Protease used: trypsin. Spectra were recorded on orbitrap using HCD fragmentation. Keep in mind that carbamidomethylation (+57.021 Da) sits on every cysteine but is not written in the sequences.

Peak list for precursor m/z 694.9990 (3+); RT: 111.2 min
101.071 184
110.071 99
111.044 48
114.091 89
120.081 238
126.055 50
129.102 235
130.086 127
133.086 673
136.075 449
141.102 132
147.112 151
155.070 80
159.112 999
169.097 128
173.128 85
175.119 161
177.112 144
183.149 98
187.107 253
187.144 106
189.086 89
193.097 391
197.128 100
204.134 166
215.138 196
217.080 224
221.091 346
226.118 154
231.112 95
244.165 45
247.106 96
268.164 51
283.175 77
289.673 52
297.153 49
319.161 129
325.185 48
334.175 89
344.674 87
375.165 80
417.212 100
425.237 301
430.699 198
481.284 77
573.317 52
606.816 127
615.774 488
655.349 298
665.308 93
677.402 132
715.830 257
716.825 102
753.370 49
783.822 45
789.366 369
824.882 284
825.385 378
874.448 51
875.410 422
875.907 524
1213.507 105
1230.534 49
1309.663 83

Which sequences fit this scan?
{"GYITAFTVPASDGDDRNQR": "99%"}

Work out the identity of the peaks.
101.071,Imm-Q
120.081,Imm-F
136.075,Imm-Y
175.119,y1
193.097,a2
221.091,b2
268.164,VPA internal
334.175,b3
344.674,y5++
417.212,b4-H2O
430.699,y7++
573.317,y4
615.774,y11++
665.308,y12++
715.830,y13++
789.366,y14++
824.882,y15++
825.385,b16-NH3++
875.410,y16++
875.907,y16++ 13C
1213.507,y11-NH3
1230.534,y11

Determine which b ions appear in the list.
b2 and b3.

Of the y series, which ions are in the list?
y1, y4, y5, y7, y11, y12, y13, y14, y15 and y16.